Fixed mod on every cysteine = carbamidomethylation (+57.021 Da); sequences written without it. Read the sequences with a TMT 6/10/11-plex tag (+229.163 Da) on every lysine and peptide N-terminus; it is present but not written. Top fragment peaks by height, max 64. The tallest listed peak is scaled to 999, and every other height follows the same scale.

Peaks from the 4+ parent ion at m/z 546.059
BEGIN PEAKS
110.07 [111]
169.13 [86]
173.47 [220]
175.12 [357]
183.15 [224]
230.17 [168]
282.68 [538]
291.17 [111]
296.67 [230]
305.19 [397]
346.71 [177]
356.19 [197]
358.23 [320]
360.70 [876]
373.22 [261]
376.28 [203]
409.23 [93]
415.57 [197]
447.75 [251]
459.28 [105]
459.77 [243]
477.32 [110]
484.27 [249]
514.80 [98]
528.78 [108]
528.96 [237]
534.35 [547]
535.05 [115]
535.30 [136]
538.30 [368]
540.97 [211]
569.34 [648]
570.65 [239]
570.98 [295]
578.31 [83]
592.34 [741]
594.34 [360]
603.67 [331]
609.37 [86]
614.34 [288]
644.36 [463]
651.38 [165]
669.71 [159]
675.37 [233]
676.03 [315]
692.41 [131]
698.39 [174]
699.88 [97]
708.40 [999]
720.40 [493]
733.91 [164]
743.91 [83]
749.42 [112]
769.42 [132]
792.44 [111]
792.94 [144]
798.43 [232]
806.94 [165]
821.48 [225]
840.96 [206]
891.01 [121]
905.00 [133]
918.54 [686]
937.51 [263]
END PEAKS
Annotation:
y1 175.12
cleaved tag 230.17
b3-NH3²⁺ 291.17
y3-NH3 356.19
y3 373.22
b9³⁺ 415.57
b6²⁺ 447.75
b2-NH3 484.27
b13³⁺ 538.30
y5 569.34
b14³⁺ 570.65
b14³⁺ isotope 570.98
b15³⁺ 603.67
b9-NH3²⁺ 614.34
y12²⁺ 644.36
b17³⁺ 669.71
y6 698.39
y13-NH3²⁺ 699.88
y13²⁺ 708.40
b12-NH3²⁺ 733.91
y14²⁺ 743.91
b5-NH3 749.42
y7 769.42
y15²⁺ 792.44
y15²⁺ isotope 792.94
b13-NH3²⁺ 798.43
b13²⁺ 806.94
y16²⁺ 840.96
b15²⁺ 905.00
y9 937.51
Top hit: DRPPAQPPRPAAEPVPTR (99%)
Bonds covered: 12 of 17
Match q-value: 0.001
Organism: Chaetomium thermophilum
Precursor neutral mass: 2180.207 Da
Residues the ladder does not order: D1-R2, P7-R9, P10-A11, P16-T17

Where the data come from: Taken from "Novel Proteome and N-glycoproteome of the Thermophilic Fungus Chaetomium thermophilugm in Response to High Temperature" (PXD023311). The sample under study is from Thermochaetoides thermophila. Conditions of this sample: strain: CGMCC 3.17990; material: mycelium; medium: CCM medium; time: 3 days growth; temperature: 30, 50 and 55 °C mixed in one TMT set; fraction: 4. The proteins had been digested by trypsin. The instrument in this experiment was Q Exactive Plus; ions were fragmented by HCD.